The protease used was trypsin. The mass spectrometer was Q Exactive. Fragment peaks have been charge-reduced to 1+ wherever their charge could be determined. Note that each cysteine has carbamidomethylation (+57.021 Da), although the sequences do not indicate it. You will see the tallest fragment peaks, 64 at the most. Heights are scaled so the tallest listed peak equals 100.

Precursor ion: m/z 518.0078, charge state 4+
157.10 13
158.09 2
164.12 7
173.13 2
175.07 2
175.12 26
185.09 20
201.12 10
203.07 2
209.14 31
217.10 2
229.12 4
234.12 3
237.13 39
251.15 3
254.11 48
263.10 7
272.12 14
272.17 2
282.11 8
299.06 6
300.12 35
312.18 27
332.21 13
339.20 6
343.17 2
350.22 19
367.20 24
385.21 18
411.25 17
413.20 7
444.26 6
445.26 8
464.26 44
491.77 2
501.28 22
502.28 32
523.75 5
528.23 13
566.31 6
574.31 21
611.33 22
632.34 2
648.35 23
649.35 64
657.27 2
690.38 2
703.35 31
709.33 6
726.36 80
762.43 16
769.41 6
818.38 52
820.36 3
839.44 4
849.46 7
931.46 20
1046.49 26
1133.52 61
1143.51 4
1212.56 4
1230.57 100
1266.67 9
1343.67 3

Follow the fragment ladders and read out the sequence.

The precursor m/z of 518.0078 at charge 4+ translates to a neutral mass of 2068.002 Da.

From the C-terminus, the y series, with water plus one proton (19.018) as its origin:
y1 175.12: +156.10 = R
y2 312.18: +137.06 = H
y3 411.25: +99.07 = V
y4 574.31: +163.06 = Y
y5 703.35: +129.04 = E
y6 818.38: +115.03 = D
y7 931.46: +113.08 = L/I
y8 1046.49: +115.03 = D
y9 1133.52: +87.03 = S
y10 1230.57: +97.05 = P
y11 1343.67: +113.10 = L/I
Final y -> MH+: 725.34 = a stretch that the mass alone does not identify

b series (read from the N-terminus; start 1.007, a proton):
b2 237.13: +236.12 = a mass that would fit H + V
b3 350.22: +113.09 = L/I
b4 464.26: +114.04 = N
b5 611.33: +147.07 = F
b6 726.36: +115.03 = D
b7 839.44: +113.08 = L/I

Combined: (236.12 Da)LNFDLPSDLDEYVHR. These steps give only the mass of each gap. Leu and Ile weigh the same, so both are written L.

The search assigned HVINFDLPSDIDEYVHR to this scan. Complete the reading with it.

- HV: calculated 236.127, observed 236.12
Peptide mass: 2068.001 Da (calculated).

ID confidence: very strong
Identified fragments: 175.12: y1 | 312.18: y2 | 411.25: y3 | 574.31: y4 | 703.35: y5 | 818.38: y6 | 931.46: y7 | 1046.49: y8 | 523.75: y8++ | 1133.52: y9 | 1230.57: y10 | 1343.67: y11 | 237.13: b2 | 350.22: b3 | 464.26: b4 | 611.33: b5 | 726.36: b6 | 839.44: b7 | 158.09: y1-NH3 | 343.17: y5-H2O++ | 1212.56: y10-H2O | 332.21: b3-H2O | 709.33: b6-NH3 | 209.14: a2 | 157.10: internal-PS-CO | 175.07: internal-SD-CO | 185.09: internal-PS | 201.12: internal-DL-CO | 203.07: internal-SD | 229.12: internal-DL | 263.10: internal-FD | 282.11: internal-PSD-H2O | 300.12: internal-PSD | 413.20: internal-DLPS | 528.23: internal-PSDID | 657.27: internal-PSDIDE